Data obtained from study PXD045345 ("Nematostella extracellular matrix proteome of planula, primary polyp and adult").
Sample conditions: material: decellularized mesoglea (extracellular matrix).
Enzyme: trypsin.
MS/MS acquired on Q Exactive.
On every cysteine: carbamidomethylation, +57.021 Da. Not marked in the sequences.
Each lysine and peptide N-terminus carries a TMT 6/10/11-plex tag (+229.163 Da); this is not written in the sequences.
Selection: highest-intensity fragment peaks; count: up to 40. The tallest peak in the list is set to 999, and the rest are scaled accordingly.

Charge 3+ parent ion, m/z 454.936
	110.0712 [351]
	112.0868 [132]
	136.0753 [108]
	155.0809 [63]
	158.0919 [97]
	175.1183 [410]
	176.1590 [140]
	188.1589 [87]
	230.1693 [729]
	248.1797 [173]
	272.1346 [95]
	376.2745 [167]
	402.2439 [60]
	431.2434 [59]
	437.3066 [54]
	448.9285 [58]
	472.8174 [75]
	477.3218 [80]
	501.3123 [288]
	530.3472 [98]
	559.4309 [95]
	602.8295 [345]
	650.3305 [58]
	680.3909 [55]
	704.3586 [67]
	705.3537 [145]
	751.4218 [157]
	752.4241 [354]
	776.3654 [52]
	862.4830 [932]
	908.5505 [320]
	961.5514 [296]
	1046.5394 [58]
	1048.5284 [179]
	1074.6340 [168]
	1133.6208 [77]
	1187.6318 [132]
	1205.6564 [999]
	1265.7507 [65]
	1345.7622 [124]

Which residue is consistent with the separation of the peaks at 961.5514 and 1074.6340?
Difference 113.0826, in line with leucine or isoleucine (L/I) (residue mass 113.0841).

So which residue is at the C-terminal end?
Arginine (R).

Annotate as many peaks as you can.
- y1+ +R, 175.1183
- y3+ +LN, 402.2439
- y4+ +V, 501.3123
- y6+ +CD, 776.3654
- b3+ +KCD, 862.4830
- b4+ +V, 961.5514
- b5+ +L, 1074.6340
- y1-NH3+, 158.0919
- y2-NH3+, 272.1346
- a1+, 559.4309
- precursor-H2O+++, 448.9285
- imm R-NH3, 112.0868
- whole tag, 230.1693

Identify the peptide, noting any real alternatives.
KCDVLNR [99%]

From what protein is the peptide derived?
SGNH hydrolase-type esterase domain-containing protein (NEMVEDRAFT_v1g89791, A7RQB2), residues 22 to 28.